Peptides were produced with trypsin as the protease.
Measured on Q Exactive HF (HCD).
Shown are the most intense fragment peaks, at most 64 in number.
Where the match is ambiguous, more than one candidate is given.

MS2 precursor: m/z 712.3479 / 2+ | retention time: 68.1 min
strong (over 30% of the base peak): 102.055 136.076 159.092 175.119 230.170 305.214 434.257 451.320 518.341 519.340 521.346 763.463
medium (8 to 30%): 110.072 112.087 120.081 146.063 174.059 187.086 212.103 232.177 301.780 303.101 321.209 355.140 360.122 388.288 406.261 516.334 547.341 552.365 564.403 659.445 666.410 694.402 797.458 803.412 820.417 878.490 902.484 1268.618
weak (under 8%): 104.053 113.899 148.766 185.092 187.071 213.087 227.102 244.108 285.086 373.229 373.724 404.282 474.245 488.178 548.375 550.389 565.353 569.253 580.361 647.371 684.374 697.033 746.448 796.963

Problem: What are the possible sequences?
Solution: [Acetyl]-MEGWDPNTK[TMTpro], probability 99%

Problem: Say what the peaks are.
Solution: 102.055 Imm-E; 104.053 Imm-M; 146.063 a1; 159.092 Imm-W; 174.059 b1; 303.101 b2; 305.214 tag ion; 360.122 b3; 373.229 y4-H2O++; 373.724 y4-NH3++; 451.320 y1; 488.178 internal EGWD; 552.365 y2; 666.410 y3; 763.463 y4; 878.490 y5

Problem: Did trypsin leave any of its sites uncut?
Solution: No missed cleavages.

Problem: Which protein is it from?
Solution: Ubiquitin-fold modifier-conjugating enzyme 1 (At1g27530, Q9SXC8), residues 1 to 9 (not unique: other genes encoding it, 1).